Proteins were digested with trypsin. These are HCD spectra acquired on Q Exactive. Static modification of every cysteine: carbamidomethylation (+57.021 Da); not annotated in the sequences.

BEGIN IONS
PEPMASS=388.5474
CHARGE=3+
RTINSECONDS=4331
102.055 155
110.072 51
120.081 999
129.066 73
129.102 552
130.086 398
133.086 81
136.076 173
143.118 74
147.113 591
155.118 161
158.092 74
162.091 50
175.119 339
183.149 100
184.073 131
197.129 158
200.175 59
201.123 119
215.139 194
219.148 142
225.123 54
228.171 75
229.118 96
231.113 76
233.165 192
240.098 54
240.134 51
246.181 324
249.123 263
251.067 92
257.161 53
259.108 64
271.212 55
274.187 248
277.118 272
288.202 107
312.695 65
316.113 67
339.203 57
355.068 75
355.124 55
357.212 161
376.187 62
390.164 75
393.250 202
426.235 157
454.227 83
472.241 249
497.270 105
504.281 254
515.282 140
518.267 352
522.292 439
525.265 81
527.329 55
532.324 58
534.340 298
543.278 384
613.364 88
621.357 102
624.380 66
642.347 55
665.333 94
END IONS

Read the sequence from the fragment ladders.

The precursor m/z of 388.5474 at charge 3+ translates to a neutral mass of 1162.620 Da.

For the y series, read from the C-terminus and start from water plus a proton (19.018):
y1 147.113: +128.095 = K
y2 246.181: +99.068 = V
y3 393.250: +147.069 = F
y4 522.292: +129.042 = E
y5 621.357: +99.065 = V
Gap between the last y ion and the whole peptide (MH+): 542.27 = a gap that this step does not resolve

For the b series, read from the N-terminus and start from a proton (1.007):
b2 228.171: +227.164 = a gap that may be K + V (this step gives no order)
b3 357.212: +129.041 = E
b4 472.241: +115.029 = D
b5 543.278: +71.037 = A
b6 642.347: +99.069 = V

The steps fix [gap 227.164]EDAVEFVK, where a mass stands for residues that they leave open.

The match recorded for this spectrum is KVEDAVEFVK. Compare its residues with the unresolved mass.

227.164: KV, 227.163 by calculation
Whole peptide: calculated 1162.623 Da, measured 1162.620.

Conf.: very high
Peak labels:
imm E	102.055
imm F	120.081
y1-H2O	129.102
y1-NH3	130.086
y1	147.113
y3^2+	197.129
a2	200.175
int(VE-CO)	201.123
b2	228.171
int(VE)	229.118
y2	246.181
int(EF-CO)	249.123
int(EF-H2O)	259.108
int(EF)	277.118
int(EDA)	316.113
b3-H2O	339.203
b3	357.212
int(VEF)	376.187
y3	393.250
b4-H2O	454.227
b4	472.241
y4-H2O	504.281
a5	515.282
y9^2+	518.267
y4	522.292
b5-H2O	525.265
b5	543.278
y5	621.357
b6	642.347